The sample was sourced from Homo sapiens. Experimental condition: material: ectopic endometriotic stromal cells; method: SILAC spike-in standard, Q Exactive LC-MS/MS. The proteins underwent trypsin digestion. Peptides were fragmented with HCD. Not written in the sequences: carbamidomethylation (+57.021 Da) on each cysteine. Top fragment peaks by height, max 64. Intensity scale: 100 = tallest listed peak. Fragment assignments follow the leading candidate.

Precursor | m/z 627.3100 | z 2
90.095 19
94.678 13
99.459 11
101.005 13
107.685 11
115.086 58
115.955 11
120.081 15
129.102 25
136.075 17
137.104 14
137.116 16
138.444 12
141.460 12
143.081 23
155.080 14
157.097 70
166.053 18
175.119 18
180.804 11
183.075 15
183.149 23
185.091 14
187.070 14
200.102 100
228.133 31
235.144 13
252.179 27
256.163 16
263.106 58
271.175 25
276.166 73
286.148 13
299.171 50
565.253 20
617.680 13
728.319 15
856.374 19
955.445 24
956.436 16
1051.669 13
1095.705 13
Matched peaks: 115.086: a_1, 129.102: int. GV-CO, 136.075: imm. Y, 143.081: b_1, 157.097: int. GV, 175.119: y_1, 200.102: b_2, 228.133: int. VQ, 256.163: int. GVV, 271.175: a_3, 276.166: y_2, 299.171: b_3, 565.253: y_5, 728.319: y_6, 856.374: y_7, 955.445: y_8
Best match: (carb)-VGVVQYSSDTR (very strong)
Elemental formula: C52H84N16O20 | Precursor mass error: +0.5 ppm | Explained intensity: 58% | Backbone bonds with an ion: 8 of 10 | Protein match: Collagen alpha-1(XII) chain (COL12A1, Q99715) | Measured neutral mass: 1252.605 Da